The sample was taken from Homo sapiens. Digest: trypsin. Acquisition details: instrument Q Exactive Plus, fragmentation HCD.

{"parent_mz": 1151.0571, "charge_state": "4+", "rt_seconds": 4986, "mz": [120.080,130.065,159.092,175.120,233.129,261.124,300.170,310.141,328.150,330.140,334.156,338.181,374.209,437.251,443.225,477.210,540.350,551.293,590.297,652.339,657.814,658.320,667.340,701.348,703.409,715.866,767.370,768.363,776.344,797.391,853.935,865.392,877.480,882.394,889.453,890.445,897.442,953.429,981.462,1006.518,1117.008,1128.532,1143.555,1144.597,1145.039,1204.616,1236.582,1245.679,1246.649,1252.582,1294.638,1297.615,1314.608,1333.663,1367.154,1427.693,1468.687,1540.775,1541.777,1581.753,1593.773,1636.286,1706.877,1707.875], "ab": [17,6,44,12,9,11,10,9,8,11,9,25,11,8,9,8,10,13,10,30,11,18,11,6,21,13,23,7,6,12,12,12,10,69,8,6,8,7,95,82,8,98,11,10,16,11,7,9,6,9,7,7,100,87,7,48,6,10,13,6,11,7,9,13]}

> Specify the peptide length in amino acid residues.
39 residues long.

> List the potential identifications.
KGLQLYSSEPTEPYLSSQNYGELFSNQIIWFVDDTNVYR - confident, 99%

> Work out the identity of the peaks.
| m/z | ion |
|---|---|
| 175.12 | y(1) |
| 338.18 | y(2) |
| 437.25 | y(3) |
| 551.29 | y(4) |
| 652.34 | y(5) |
| 767.37 | y(6) |
| 882.39 | y(7) |
| 981.46 | y(8) |
| 1128.53 | y(9) |
| 1314.61 | y(10) |
| 657.81 | y(10)^2 |
| 1427.69 | y(11) |
| 1540.78 | y(12) |
| 540.35 | b(5) |
| 703.41 | b(6) |
| 877.48 | b(8) |
| 1006.52 | b(9) |
| 1204.62 | b(11) |
| 1333.66 | b(12) |
| 667.34 | b(12)^2 |
| 715.87 | b(13)^2 |
| 1593.77 | b(14) |
| 797.39 | b(14)^2 |
| 1706.88 | b(15) |
| 853.94 | b(15)^2 |
| 897.44 | b(16)^2 |
| 1143.56 | b(20)^2 |
| 1236.58 | b(22)^2 |
| 658.32 | b(12)-H2O^2 |
| 233.13 | int PY-CO |
| 261.12 | int PY |
| 300.17 | int IW |
| 310.14 | int EPT-H2O |
| 328.15 | int EPT |
| 330.14 | int SQN |
| 334.16 | int WF |
| 374.21 | int PYL |
| 443.23 | int SNQI |
| 477.21 | int FSNQ |
| 701.35 | int PTEPYL |
| 120.08 | imm F |
| 159.09 | imm W |
| 1541.78 | y(12) isotope |
| 1707.88 | b(15) isotope |